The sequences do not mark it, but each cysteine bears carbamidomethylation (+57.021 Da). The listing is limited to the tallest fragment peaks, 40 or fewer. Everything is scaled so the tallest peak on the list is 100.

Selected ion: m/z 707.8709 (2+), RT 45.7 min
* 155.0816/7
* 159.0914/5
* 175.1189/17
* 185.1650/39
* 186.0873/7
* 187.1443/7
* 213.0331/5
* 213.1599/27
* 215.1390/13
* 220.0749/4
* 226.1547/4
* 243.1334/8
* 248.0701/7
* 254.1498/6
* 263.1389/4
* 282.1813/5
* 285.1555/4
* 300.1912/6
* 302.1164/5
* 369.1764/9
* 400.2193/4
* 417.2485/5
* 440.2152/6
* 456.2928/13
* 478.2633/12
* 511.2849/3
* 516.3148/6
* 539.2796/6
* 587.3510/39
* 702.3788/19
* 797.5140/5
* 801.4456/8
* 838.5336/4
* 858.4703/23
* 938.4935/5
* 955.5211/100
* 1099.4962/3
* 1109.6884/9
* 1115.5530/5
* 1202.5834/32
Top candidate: LVSCPGVDAVLER, probability 99%
Mods: only the fixed ones | Formula: C60H103N17O20S | Error: -1.0 ppm | Bond coverage: 10 of 12 | Source protein: 6-phosphogluconate phosphatase (MMYC01_203546, A0A175WB32) | Position in protein: 98-110 | Taxon: Madurella mycetomatis | Measured neutral mass: 1413.727 Da
Matched peaks:
* 155.0816/7 <internal-PG>
* 159.0914/5 <unassigned>
* 175.1189/17 <y1>
* 185.1650/39 <a2>
* 186.0873/7 <unassigned>
* 187.1443/7 <unassigned>
* 213.0331/5 <unassigned>
* 213.1599/27 <b2>
* 215.1390/13 <internal-LE-CO>
* 220.0749/4 <internal-SC-CO>
* 226.1547/4 <unassigned>
* 243.1334/8 <internal-LE>
* 248.0701/7 <internal-SC>
* 254.1498/6 <internal-PGV>
* 263.1389/4 <unassigned>
* 282.1813/5 <b3-H2O>
* 285.1555/4 <unassigned>
* 300.1912/6 <b3>
* 302.1164/5 <unassigned>
* 369.1764/9 <internal-PGVD>
* 400.2193/4 <y3-NH3>
* 417.2485/5 <y3>
* 440.2152/6 <internal-PGVDA>
* 456.2928/13 <unassigned>
* 478.2633/12 <y9^2+>
* 511.2849/3 <unassigned>
* 516.3148/6 <y4>
* 539.2796/6 <internal-PGVDAV>
* 587.3510/39 <y5>
* 702.3788/19 <y6>
* 797.5140/5 <unassigned>
* 801.4456/8 <y7>
* 838.5336/4 <unassigned>
* 858.4703/23 <y8>
* 938.4935/5 <y9-NH3>
* 955.5211/100 <y9>
* 1099.4962/3 <unassigned>
* 1109.6884/9 <unassigned>
* 1115.5530/5 <y10>
* 1202.5834/32 <y11>

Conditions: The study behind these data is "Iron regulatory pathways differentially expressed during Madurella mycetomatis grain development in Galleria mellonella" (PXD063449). The sample comes from Madurella mycetomatis. Protease: trypsin. Precursors were fragmented using HCD; instrument: Q Exactive.